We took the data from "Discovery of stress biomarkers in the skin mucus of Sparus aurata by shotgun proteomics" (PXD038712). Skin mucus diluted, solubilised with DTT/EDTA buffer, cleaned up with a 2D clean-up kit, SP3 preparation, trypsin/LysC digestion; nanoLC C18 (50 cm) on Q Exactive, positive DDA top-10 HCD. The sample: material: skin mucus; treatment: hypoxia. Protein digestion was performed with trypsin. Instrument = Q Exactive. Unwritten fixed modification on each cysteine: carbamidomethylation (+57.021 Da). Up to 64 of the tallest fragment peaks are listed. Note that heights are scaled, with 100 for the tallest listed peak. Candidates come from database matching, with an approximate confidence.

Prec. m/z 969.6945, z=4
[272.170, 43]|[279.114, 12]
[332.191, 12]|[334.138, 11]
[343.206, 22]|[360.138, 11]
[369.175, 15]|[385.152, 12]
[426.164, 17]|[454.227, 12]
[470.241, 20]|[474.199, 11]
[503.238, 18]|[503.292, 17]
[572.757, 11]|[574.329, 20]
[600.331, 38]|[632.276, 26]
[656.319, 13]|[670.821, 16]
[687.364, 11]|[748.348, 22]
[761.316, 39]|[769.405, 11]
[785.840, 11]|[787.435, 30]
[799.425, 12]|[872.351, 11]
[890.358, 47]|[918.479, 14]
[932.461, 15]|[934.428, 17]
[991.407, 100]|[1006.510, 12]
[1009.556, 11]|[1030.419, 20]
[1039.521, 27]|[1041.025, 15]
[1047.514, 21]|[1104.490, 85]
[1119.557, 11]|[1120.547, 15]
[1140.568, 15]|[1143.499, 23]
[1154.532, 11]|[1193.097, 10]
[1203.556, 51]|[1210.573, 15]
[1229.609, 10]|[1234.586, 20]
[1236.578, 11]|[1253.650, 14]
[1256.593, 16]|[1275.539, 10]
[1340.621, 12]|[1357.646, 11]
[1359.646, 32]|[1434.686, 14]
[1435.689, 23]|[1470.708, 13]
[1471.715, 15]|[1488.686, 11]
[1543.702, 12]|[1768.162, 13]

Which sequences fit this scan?
FMPIMQWLYFDALECLAEEEGVVLTEEECAPR
P(correct): 99%
Close rivals: none close

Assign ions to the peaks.
y2 at 272.170 | b2 at 279.114 | internal FDA at 334.138 | y3 at 343.206 | internal TEE at 360.138 | internal YFD at 426.164 | internal PIMQ at 470.241 | internal ALEC at 474.199 | y4 at 503.238 | y5 at 632.276 | internal PIMQW at 656.319 | b6 at 748.348 | y6 at 761.316 | internal PIMQWL at 769.405 | y7-H2O at 872.351 | y7 at 890.358 | b7 at 934.428 | y8 at 991.407 | b8 at 1047.514 | y9 at 1104.490 | y10 at 1203.556 | b9 at 1210.573 | b10-NH3 at 1340.621 | b10 at 1357.646 | y12 at 1359.646 | y13 at 1488.686 | b12 at 1543.702

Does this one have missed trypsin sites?
Missed cleavages: none.

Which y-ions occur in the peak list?
y2, y3, y4, y5, y6, y7, y8, y9, y10, y12 and y13.

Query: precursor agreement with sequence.
Against the calculated m/z of 969.6973, the error is -2.9 ppm.

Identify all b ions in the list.
b2, b6, b7, b8, b9, b10 and b12.